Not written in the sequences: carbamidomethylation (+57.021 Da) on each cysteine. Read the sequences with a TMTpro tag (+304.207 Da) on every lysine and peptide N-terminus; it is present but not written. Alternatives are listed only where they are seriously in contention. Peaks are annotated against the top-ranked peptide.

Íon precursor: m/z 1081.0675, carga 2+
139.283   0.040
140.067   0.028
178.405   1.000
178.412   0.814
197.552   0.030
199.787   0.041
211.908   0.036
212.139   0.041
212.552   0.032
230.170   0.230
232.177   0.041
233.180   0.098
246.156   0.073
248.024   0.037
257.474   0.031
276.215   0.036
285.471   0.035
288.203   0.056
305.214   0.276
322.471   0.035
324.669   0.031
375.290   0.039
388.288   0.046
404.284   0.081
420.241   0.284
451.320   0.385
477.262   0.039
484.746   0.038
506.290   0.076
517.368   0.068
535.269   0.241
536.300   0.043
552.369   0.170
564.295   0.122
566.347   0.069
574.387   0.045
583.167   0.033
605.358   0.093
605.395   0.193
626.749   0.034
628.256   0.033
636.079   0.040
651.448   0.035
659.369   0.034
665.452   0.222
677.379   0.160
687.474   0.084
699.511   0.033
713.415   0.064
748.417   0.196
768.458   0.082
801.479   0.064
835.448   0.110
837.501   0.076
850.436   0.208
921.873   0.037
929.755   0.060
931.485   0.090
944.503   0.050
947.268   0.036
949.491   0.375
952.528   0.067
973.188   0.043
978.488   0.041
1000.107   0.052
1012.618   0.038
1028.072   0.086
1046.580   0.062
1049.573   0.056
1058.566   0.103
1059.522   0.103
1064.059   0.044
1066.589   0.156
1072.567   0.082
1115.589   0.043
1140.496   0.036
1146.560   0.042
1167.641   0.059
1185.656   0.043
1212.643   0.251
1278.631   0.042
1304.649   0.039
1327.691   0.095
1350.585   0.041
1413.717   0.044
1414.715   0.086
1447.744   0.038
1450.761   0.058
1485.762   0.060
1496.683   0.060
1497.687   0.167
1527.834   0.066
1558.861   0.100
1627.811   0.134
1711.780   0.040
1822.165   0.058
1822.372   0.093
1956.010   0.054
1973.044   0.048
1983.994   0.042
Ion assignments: y1 +K (451.320) | y2 +T (552.369) | y3 +L (665.452) | y5 +GD (837.501) | y6 +S(fo) (952.528) | y7 +Y (1115.589) | y8 +P (1212.643) | y10 +SN (1413.717) | b1 +D (420.241) | b2 +G (477.262) | b3 +S (564.295) | b4 +L (677.379) | b5 +A (748.417) | b6 +S (835.448) | b7 +N (949.491) | b12 (1496.683) | b4-H2O (659.369) | b7-H2O (931.485) | a3 (536.300) | cleaved tag (305.214)
Candidate: DGSLASNPYS(fo)GDLTK
Certainty: very likely, 90%
Molecular formula: C81[13C]14H151N19[15N]4O33
Calculated mass: 2160.1196 Da
Precursor error: +0.4 ppm
Cleavages seen: 13 of 14
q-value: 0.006
Species: Homo sapiens

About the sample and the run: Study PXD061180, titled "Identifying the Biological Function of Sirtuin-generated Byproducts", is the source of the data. Species: Homo sapiens. Sample details: strain: HCT116; material: cell lysate; extract: soluble fraction after 48-58 °C heat gradient; multiplexed treatments: water control, O-acetyl-ADP-ribose, ADP-ribose, nicotinamide, NAD, AMP (1 mM each). Proteolysis: trypsin. MS2 spectra: HCD, acquired on Orbitrap Fusion Lumos.